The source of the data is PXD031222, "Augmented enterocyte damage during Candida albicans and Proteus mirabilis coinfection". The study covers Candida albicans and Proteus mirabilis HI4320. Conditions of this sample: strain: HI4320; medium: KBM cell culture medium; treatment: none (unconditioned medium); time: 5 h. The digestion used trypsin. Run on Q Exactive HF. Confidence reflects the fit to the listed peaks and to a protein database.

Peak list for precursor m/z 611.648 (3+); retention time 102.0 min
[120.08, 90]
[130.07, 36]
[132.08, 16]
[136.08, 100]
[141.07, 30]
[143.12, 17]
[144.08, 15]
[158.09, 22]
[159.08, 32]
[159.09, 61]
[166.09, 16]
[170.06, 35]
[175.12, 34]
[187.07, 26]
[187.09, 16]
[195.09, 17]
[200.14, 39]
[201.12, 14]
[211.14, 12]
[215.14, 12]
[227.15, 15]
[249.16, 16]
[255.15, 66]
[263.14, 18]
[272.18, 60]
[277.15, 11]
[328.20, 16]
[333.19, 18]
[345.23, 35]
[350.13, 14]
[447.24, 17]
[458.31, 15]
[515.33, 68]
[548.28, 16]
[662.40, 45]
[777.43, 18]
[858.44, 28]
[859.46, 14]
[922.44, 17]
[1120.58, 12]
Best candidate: GEYLIHGTNADFGIGLR (high, 99%)
Chemical formula: C82H125N23O25
Calculated mass: 1831.9217 Da
Intensity explained: 49%
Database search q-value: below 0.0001
Protein: Peptidoglycan-binding protein (PMI1410, B4EX45)
Protein positions: 188-204
Precursor neutral mass: 1831.922 Da
Stretches of unproven order: G1-E2, L4-H6, G7-A10, G15-L16
Fragment annotation:
175.12 y1+
345.23 y3+
458.31 y4+
515.33 y5+
662.40 y6+
777.43 y7+
1120.58 y11+
187.07 b2+
350.13 b3+
158.09 y1-NH3+
328.20 y3-NH3+
159.08 a2+
195.09 int. HG
249.16 int. YL-CO
277.15 int. YL
120.08 imm F
136.08 imm Y